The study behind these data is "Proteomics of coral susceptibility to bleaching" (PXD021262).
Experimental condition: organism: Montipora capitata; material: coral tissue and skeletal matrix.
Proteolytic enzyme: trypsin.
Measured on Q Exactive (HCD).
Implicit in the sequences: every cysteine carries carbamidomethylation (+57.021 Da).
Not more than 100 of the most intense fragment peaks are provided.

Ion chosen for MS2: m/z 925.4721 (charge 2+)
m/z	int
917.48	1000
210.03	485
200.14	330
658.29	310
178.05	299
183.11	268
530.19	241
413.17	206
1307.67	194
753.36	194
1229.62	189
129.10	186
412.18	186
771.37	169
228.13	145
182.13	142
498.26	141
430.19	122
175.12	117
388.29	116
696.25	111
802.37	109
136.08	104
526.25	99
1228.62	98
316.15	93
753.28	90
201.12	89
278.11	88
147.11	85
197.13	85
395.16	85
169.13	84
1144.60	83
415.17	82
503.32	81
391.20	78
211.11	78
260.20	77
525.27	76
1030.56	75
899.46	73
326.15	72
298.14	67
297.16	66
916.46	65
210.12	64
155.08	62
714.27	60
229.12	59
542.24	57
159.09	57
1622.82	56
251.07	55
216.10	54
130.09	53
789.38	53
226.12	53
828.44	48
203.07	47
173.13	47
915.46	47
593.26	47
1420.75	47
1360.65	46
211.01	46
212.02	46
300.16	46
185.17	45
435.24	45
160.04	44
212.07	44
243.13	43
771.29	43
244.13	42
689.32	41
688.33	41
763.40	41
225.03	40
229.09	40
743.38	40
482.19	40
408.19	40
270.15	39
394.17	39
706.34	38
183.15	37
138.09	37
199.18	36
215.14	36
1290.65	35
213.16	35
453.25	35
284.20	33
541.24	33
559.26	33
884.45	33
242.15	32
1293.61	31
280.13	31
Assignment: QVSDIYNIPGMEDKLK - confident
Elemental formula: C81H132N20O27S
Monoisotopic mass: 1848.9292 Da
Mass error: +0.3 ppm
Backbone bonds with an ion: 11 of 15
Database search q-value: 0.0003
Measured neutral mass: 1848.930 Da
Residues whose order the peaks leave open: Q1-V2, S3-D4, P9-G10, M11-E12
Peak identities:
ion	m/z
y1-H2O	129.10
y1-NH3	130.09
imm(Y)	136.08
y1	147.11
PG internal	155.08
a2	200.14
DI-CO internal	201.12
SD internal	203.07
b2-H2O	210.12
b2-NH3	211.11
b2	228.13
DI internal	229.12
DK internal	244.13
y2	260.20
YN internal	278.11
b3-H2O	297.16
b3-NH3	298.14
SDI internal	316.15
y3	388.29
IYN internal	391.20
b4-H2O	412.18
b4-NH3	413.17
PGME internal	415.17
b4	430.19
y4	503.32
b5-H2O	525.27
b5-NH3	526.25
PGMED internal	530.19
PGMEDK internal	658.29
b6-H2O	688.33
b6-NH3	689.32
b6	706.34
y6	763.40
b7-H2O	802.37
y8-H2O	899.46
b8-H2O	915.46
y8	917.48
y9	1030.56
y10	1144.60
y11-NH3	1290.65
y11	1307.67
y12	1420.75
y14	1622.82